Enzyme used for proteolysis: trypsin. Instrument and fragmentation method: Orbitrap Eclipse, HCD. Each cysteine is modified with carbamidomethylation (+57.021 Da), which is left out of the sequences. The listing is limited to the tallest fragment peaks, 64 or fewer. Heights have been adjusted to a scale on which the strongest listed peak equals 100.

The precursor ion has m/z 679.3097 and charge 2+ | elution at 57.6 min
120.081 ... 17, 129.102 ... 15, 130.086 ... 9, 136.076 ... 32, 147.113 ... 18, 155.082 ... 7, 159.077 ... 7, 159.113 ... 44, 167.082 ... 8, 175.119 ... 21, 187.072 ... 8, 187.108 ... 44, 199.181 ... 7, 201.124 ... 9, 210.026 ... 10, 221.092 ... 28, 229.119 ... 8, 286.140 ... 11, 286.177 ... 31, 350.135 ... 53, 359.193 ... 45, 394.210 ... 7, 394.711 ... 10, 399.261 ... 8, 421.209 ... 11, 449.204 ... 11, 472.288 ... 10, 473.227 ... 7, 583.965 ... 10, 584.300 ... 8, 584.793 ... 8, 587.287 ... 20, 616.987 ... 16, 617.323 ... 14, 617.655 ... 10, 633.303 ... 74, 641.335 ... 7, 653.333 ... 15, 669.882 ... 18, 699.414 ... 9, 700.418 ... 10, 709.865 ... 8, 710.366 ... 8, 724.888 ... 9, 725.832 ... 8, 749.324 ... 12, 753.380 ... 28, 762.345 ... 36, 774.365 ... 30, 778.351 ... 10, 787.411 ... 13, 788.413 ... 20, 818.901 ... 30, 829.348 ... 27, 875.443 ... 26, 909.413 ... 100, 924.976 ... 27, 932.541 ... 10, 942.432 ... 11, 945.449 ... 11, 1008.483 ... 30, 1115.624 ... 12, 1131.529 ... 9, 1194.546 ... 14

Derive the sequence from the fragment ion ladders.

Precursor m/z = 679.3097, charge = 2+, neutral mass = 1356.605 Da.

y series, reading in from the C-terminus, initial value water plus a proton (19.018):
y1 175.119: +156.101 = R
y(n) 633.303: +458.184 = an unassigned stretch
y(n) 762.345: +129.042 = E
y(n) 909.413: +147.068 = F
y(n) 1008.483: +99.070 = V
y(n) 1194.546: +186.063 = a gap (could be W, or A + D, or E + G, in either order)
Last y ion to whole peptide (MH+): 163.07 = Y

b series (read from the N-terminus; start 1.007, a proton):
b2 221.092: +220.085 = a gap (could be G + Y, in either order)
b3 350.135: +129.043 = E
b4 449.204: +99.069 = V

From b 221.092, y 1194.546 and the neutral mass: 57.02 = G

From these steps alone: YGEVFE[458.184 Da]R.

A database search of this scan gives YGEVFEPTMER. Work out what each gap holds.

458.184: PTME, 458.184 by calculation
Whole peptide: calculated 1356.602 Da, measured 1356.605.

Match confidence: 0.99
Fragment annotation: Imm-F (120.081) | Imm-Y (136.076) | y1 (175.119) | b2 (221.092) | internal GEV (286.140) | b3 (350.135) | a4 (421.209) | b4 (449.204) | y5 (633.303) | y6 (762.345) | y7 (909.413) | y8 (1008.483) | y10 (1194.546)
Likely co-fragmented peptide: SVVLMSHLGRPDGVPMPDK, 3+, precursor 679.02. Ions: y1 (147.113) | b2 (187.108) | b3 (286.177) | y3 (359.193) | b4 (399.261) | y5 (587.287)